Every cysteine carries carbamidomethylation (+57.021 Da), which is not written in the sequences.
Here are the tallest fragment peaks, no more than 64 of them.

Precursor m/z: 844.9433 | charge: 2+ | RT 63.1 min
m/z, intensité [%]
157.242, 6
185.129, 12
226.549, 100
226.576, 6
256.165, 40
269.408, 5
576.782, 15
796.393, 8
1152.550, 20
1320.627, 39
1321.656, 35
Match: LAALPAPGMAASSTQFR, 90%
Formula: C74H121N21O22S
Precursor mass error: +0.3 ppm
Backbone bonds with an ion: 5 of 16
Protein match: NAD-binding protein (FOMPIDRAFT_50484, S8F9A1)
Residues the ladder does not order: L1-A2, P5-A6, P7-A10, A11-R17
Ions assigned: y(7) (796.393) | y(11) (1152.550) | y(11)²⁺ (576.782) | y(13) (1320.627) | b(2) (185.129) | b(3) (256.165)

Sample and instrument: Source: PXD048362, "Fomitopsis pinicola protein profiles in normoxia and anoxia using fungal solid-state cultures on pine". The sample material stems from Fomitopsis pinicola. enzyme=trypsin. Mass spectrometer used: Orbitrap Exploris 480.